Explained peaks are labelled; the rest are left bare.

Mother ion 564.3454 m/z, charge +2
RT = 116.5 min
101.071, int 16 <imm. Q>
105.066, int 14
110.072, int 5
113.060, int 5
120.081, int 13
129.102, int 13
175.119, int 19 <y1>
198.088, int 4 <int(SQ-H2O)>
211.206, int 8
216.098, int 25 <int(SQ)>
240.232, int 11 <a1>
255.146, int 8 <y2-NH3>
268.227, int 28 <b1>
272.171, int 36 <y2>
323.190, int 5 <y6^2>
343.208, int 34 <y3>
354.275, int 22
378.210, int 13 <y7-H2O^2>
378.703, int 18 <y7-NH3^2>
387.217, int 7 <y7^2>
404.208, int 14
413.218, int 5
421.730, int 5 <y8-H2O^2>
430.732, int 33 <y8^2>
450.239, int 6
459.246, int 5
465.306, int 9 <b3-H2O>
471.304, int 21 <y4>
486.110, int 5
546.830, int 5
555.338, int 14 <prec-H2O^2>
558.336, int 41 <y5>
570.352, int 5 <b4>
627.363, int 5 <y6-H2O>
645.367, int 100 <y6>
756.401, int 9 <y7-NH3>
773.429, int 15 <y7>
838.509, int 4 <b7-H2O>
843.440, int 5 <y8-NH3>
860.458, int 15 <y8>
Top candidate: [Myristoyl]-GSQSSKAPR
Conf.: highly likely
PTMs: myristoylation on the N-terminus
Formula: C50H90N14O15
Error: +4.6 ppm
Explained intensity: 81%
Bond coverage: 8 of 8
Source protein: MARCKS-related protein (MARCKSL1, P49006)

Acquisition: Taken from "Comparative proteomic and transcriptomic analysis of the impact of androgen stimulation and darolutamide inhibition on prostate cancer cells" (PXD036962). The origin of the sample is Homo sapiens. Sample conditions: strain: VCaP; material: prostate cancer cell line. The enzyme used for digestion was trypsin. Spectra were recorded on Q Exactive Plus using HCD fragmentation.